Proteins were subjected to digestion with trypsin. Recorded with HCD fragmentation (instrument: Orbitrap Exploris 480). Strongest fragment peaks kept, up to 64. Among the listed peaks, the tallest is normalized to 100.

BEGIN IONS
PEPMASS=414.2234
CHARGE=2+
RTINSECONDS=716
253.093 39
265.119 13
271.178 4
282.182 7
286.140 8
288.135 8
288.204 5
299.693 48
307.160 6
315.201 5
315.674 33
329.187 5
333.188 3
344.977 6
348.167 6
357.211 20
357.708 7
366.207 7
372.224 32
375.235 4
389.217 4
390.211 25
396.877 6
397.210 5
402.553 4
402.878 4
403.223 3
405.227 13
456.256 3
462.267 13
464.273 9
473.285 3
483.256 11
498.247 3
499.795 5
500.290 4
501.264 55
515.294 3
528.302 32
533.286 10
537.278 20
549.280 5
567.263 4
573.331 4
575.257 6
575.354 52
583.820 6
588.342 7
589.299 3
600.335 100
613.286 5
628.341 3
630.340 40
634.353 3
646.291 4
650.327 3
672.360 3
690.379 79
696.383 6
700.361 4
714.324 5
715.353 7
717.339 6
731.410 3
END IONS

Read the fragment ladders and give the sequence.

Converting the precursor at m/z 414.2234 (2+) to neutral mass gives 826.432 Da.

The y series goes from the C-terminus, and its starting value is water plus a proton (19.018):
y2 288.204: +269.186 = possibly L/I + R (order not shown)
y3 375.235: +87.031 = S
y4 462.267: +87.032 = S
y5 575.354: +113.087 = L/I
y6 690.379: +115.025 = D
From the final y ion to the whole peptide (MH+): 137.06 = H

Sequence with mass gaps: HDLSS(269.186 Da). L is written for L/I.

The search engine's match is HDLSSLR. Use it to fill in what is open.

Gap 269.186 -> LR (269.185)
Its calculated mass is 826.430 Da, and the precursor gives 826.432.

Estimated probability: 99%
Ions assigned:
* 690.379 = y6+
* 575.354 = y5+
* 253.093 = b2+
* 462.267 = y4+
* 348.167 = b3-H2O+
* 288.204 = y2+
* 271.178 = y2-NH3+
* 375.235 = y3+
Looks chimeric with: DLVEGAPK [z=2] - y3+ 315.201, y4+ 372.224, y5+ 501.264, y6+ 600.335